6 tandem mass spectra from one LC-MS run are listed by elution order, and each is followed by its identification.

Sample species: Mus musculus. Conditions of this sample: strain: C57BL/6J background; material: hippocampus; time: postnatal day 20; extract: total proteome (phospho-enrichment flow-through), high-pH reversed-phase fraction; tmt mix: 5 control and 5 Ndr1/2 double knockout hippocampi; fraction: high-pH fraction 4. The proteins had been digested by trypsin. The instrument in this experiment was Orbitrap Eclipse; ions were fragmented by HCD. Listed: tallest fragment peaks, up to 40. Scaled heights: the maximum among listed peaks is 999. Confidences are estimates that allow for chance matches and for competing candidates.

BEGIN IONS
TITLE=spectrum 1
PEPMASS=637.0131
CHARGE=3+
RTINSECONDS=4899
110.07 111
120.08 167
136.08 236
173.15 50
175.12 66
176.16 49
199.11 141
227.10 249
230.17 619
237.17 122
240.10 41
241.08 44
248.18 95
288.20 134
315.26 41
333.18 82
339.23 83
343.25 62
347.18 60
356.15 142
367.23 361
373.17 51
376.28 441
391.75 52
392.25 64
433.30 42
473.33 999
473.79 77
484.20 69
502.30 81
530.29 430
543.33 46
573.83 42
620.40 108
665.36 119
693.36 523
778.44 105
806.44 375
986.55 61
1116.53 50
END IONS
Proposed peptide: [TMT6plex]-HYYLPEEQFPK[TMT6plex], secure
Error: -0.7 ppm
Bonds covered: 7 of 10
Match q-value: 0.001
From protein: Sodium/potassium-transporting ATPase subunit alpha-3 (Atp1a3, Q6PIC6)
Measured neutral mass: 1908.017 Da
Peptide ends: one end was not made by the enzyme
What each peak is:
m/z 473.33: y(2)
m/z 230.17: intact tag
m/z 693.36: b(3)
m/z 376.28: y(1)
m/z 530.29: b(2)
m/z 806.44: b(4)
m/z 367.23: b(1)
m/z 227.10: internal PE
m/z 136.08: Imm-Y
m/z 120.08: Imm-F
m/z 356.15: internal PEE
m/z 199.11: internal PE-CO
m/z 237.17: y(2)^2
m/z 665.36: a(3)
m/z 110.07: Imm-H
m/z 620.40: y(3)
m/z 778.44: a(4)
m/z 339.23: a(1)
m/z 502.30: a(2)
m/z 484.20: internal PEEQ
m/z 347.18: b(3)^2

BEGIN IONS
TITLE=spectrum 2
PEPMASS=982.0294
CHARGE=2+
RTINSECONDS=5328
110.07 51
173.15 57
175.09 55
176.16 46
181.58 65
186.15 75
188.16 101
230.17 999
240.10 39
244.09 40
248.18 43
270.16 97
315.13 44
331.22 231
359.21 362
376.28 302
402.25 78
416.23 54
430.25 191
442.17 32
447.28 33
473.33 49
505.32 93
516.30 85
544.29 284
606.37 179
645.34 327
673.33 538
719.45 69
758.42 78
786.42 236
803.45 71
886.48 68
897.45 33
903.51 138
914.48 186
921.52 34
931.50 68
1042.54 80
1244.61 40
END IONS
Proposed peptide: [TMT6plex]-EANELQQW[Oxidation]ITEK[TMT6plex], probable
Error: -1.1 ppm
Bonds covered: 11 of 11
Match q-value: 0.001
From protein: Spectrin alpha chain, non-erythrocytic 1 (Sptan1, P16546)
Measured neutral mass: 1962.044 Da
What each peak is:
m/z 230.17: intact tag
m/z 673.33: b(4)
m/z 359.21: b(1)
m/z 645.34: a(4)
m/z 376.28: y(1)
m/z 544.29: b(3)
m/z 786.42: b(5)
m/z 331.22: a(1)
m/z 430.25: b(2)
m/z 914.48: b(6)
m/z 606.37: y(3)
m/z 903.51: y(5)-H2O
m/z 505.32: y(2)
m/z 516.30: a(3)
m/z 1042.54: b(7)
m/z 758.42: a(5)
m/z 402.25: a(2)
m/z 719.45: y(4)
m/z 886.48: a(6)
m/z 315.13: internal ANE
m/z 244.09: internal NE
m/z 1244.61: b(8)
m/z 921.52: y(5)
m/z 897.45: b(6)-NH3

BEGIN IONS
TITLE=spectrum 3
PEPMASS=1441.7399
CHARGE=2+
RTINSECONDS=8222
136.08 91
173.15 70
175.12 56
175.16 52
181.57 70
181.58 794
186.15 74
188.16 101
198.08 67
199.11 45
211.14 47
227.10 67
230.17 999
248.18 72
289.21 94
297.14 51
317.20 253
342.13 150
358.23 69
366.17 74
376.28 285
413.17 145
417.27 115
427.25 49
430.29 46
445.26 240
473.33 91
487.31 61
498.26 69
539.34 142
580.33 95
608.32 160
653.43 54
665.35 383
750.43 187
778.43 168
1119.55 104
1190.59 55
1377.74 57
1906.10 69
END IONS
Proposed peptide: [TMT6plex]-SQYGLPEDAIVYC[Carbamidomethyl]NFNQLYK[TMT6plex] selected as M+2, probable
Bonds covered: 9 of 19
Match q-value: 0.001
From protein: UDP-N-acetylglucosamine--peptide N-acetylglucosaminyltransferase 110 kDa subunit (Ogt, Q8CGY8)
Measured neutral mass: 2881.465 Da (M+2 peak)
What each peak is:
m/z 230.17: intact tag
m/z 665.35: b(4)
m/z 376.28: y(1)
m/z 317.20: b(1)
m/z 445.26: b(2)
m/z 750.43: a(5)
m/z 778.43: b(5)
m/z 608.32: b(3)
m/z 342.13: internal PED
m/z 413.17: internal PEDA
m/z 539.34: y(2)
m/z 417.27: a(2)
m/z 1119.55: b(8)
m/z 580.33: a(3)
m/z 289.21: a(1)
m/z 136.08: Imm-Y
m/z 1190.59: b(9)
m/z 427.25: b(2)-H2O

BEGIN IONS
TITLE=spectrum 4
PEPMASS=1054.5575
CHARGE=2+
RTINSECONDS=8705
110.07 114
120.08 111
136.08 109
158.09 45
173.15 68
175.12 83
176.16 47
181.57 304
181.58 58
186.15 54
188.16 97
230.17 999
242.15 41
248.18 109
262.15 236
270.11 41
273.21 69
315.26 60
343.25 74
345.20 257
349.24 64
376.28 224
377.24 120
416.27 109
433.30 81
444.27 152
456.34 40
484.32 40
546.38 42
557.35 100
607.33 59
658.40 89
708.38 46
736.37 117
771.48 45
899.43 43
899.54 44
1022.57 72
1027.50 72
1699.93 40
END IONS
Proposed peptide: [TMT6plex]-DVLTLQLEVLM[Oxidation]ETDSR selected as M+1, secure
Bonds covered: 8 of 15
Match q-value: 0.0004
From protein: Lysosomal alpha-glucosidase (Gaa, P70699)
Measured neutral mass: 2107.100 Da (M+1 peak)
What each peak is:
m/z 230.17: intact tag
m/z 345.20: b(1)
m/z 262.15: y(2)
m/z 444.27: b(2)
m/z 416.27: a(2)
m/z 557.35: b(3)
m/z 658.40: b(4)
m/z 175.12: y(1)
m/z 158.09: y(1)-NH3
m/z 771.48: b(5)
m/z 899.54: b(6)

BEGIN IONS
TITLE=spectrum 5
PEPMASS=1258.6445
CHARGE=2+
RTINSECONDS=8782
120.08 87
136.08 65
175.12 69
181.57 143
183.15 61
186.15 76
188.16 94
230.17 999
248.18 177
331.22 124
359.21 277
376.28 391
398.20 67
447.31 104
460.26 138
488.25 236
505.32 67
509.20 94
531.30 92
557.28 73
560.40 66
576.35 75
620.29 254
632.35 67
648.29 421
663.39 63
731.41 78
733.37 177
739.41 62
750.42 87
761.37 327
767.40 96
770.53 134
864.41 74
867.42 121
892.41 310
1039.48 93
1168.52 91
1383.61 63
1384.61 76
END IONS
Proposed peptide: [TMT6plex]-EEC[Carbamidomethyl]LMFESGAVAVLSSAEK[TMT6plex] selected as M+1, secure
Bonds covered: 13 of 18
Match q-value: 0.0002
From protein: Synaptojanin-1 (Synj1, Q8CHC4)
Measured neutral mass: 2515.274 Da (M+1 peak)
What each peak is:
m/z 230.17: intact tag
m/z 648.29: b(3)
m/z 376.28: y(1)
m/z 761.37: b(4)
m/z 892.41: b(5)
m/z 359.21: b(1)
m/z 620.29: a(3)
m/z 488.25: b(2)
m/z 733.37: a(4)
m/z 460.26: a(2)
m/z 331.22: a(1)
m/z 1039.48: b(6)
m/z 1168.52: b(7)
m/z 120.08: Imm-F
m/z 750.42: y(5)
m/z 1384.61: b(10) M+1
m/z 576.35: y(3)
m/z 864.41: a(5)
m/z 505.32: y(2)
m/z 1383.61: b(10)
m/z 663.39: y(4)

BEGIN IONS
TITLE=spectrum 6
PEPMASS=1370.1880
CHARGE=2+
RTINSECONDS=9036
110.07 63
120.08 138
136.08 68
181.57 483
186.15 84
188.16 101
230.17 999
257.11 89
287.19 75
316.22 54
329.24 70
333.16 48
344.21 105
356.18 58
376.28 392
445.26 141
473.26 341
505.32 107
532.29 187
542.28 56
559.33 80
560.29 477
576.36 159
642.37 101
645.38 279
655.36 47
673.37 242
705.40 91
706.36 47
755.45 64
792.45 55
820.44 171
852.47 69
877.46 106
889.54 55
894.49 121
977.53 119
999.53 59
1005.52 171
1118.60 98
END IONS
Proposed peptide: [TMT6plex]-GGESIFGQLYGDQASFFEAEK[TMT6plex] selected as M+1, secure
Bonds covered: 15 of 20
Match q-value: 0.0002
From protein: Peptidyl-prolyl cis-trans isomerase-like 4 (Ppil4, Q9CXG3)
Measured neutral mass: 2738.361 Da (M+1 peak)
What each peak is:
m/z 230.17: intact tag
m/z 560.29: b(4)
m/z 376.28: y(1)
m/z 473.26: b(3)
m/z 645.38: a(5)
m/z 673.37: b(5)
m/z 532.29: a(4)
m/z 1005.52: b(8)
m/z 820.44: b(6)
m/z 576.36: y(3)
m/z 445.26: a(3)
m/z 120.08: Imm-F
m/z 977.53: a(8)
m/z 505.32: y(2)
m/z 877.46: b(7)
m/z 344.21: b(2)
m/z 1118.60: b(9)
m/z 705.40: y(4)
m/z 559.33: y(3)-NH3
m/z 287.19: b(1)
m/z 852.47: y(5)
m/z 136.08: Imm-Y
m/z 999.53: y(6)
m/z 542.28: b(4)-H2O
m/z 792.45: a(6)
m/z 316.22: a(2)
m/z 333.16: internal FGQ
m/z 655.36: b(5)-H2O